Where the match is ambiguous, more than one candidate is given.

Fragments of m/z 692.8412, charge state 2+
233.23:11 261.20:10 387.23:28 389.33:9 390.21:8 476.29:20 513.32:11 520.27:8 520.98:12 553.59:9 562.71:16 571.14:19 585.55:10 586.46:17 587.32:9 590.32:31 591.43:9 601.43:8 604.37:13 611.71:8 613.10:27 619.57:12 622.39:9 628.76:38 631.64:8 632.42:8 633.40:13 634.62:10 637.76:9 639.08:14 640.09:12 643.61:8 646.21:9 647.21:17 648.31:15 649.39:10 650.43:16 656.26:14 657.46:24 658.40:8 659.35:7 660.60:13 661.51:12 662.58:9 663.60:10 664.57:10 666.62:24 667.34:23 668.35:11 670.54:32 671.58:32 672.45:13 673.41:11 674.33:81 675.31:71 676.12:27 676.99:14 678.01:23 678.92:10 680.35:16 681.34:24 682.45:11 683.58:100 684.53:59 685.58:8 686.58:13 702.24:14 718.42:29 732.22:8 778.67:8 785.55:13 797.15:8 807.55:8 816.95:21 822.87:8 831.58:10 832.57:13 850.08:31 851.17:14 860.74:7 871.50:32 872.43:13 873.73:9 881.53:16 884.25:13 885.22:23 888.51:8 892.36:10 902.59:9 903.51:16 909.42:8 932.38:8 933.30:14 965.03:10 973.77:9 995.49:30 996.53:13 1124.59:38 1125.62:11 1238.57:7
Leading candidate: FLENYNQSLEK
Reliability: 0.99
Other contenders: none found
Modifications: none
Theoretical neutral mass: 1383.6670 Da
Mass error: +0.6 ppm
Cleavages seen: 9 of 10
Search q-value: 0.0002
Observed mass: 1383.668 Da
Residues whose order the peaks leave open: L9-E10
Identified fragments: 389.33 (y_3+) | 476.29 (y_4+) | 604.37 (y_5+) | 718.42 (y_6+) | 881.53 (y_7+) | 995.49 (y_8+) | 1124.59 (y_9+) | 619.57 (y_10++) | 261.20 (b_2+) | 390.21 (b_3+) | 667.34 (b_5+) | 909.42 (b_7+) | 1238.57 (b_10+) | 892.36 (b_7-NH3+) | 233.23 (a_2+) | 683.58 (p-H2O++) | 668.35 (b_5+ isotope) | 1125.62 (y_9+ isotope)

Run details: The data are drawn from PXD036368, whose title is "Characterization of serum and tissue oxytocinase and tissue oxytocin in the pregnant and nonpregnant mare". This one is from Equus caballus. Tissue homogenized in RIPA buffer, SDS-PAGE, gel bands excised, in-gel trypsin digestion; nanoLC on PepMap C18 with a 60 min gradient, Orbitrap Fusion positive mode, DDA with CID ion-trap MS/MS. The proteins were cleaved with trypsin. Instrument for these spectra: Orbitrap Fusion. Fragments were measured at unit resolution, so match them within 0.5 m/z.